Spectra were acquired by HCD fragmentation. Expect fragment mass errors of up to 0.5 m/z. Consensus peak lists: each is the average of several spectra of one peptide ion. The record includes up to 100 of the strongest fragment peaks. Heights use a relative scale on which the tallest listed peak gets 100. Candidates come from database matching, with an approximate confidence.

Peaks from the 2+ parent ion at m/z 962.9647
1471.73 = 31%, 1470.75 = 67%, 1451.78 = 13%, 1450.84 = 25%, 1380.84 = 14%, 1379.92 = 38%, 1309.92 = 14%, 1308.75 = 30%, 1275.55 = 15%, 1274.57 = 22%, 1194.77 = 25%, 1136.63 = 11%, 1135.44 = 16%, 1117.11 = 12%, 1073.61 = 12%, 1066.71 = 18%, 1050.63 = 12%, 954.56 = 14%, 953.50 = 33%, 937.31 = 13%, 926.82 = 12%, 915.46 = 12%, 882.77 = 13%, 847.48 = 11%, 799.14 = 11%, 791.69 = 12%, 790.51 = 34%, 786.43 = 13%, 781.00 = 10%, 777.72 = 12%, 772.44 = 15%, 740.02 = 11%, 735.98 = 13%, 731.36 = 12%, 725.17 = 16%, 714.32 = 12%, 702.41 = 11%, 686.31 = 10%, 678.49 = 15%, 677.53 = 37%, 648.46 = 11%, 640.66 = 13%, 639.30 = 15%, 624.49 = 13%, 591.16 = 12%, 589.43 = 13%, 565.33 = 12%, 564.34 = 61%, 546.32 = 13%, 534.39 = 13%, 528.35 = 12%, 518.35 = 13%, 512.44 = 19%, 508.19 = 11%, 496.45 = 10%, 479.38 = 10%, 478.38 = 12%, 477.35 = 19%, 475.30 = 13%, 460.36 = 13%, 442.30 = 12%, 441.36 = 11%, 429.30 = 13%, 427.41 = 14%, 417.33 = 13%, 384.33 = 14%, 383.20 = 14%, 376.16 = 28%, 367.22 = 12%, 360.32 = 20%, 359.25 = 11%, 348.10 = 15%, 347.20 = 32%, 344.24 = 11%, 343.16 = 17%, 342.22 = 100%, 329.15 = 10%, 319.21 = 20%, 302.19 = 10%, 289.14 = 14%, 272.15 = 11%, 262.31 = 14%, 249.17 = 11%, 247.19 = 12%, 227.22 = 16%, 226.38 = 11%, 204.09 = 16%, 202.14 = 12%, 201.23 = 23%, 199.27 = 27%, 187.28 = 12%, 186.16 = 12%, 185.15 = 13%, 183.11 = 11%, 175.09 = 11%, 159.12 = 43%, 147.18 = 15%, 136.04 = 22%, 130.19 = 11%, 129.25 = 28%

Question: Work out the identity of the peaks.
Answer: y1 at 147.18, y2 at 262.31, y3 at 376.16, y4 at 477.35, y5 at 564.34, y6 at 677.53, y7 at 790.51, y8 at 953.50, y9 at 1066.71, y11 at 1194.77, y12 at 1308.75, y13 at 1379.92, y14 at 1450.84, b2 at 347.20, b3 at 475.30, b4 at 546.32, b6 at 731.36, y3-NH3 at 359.25, b2-H2O at 329.15, b4-H2O at 528.35, b6-NH3 at 714.32, a2 at 319.21, a4 at 518.35, immonium Y at 136.04, y5 iso1 at 565.33, y6 iso1 at 678.49, y7 iso1 at 791.69, y12 iso1 at 1309.92, y13 iso1 at 1380.84, y14 iso1 at 1451.78

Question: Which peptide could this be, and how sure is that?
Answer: WC[+57.0215]QAANGALYLLSTNDK - near certain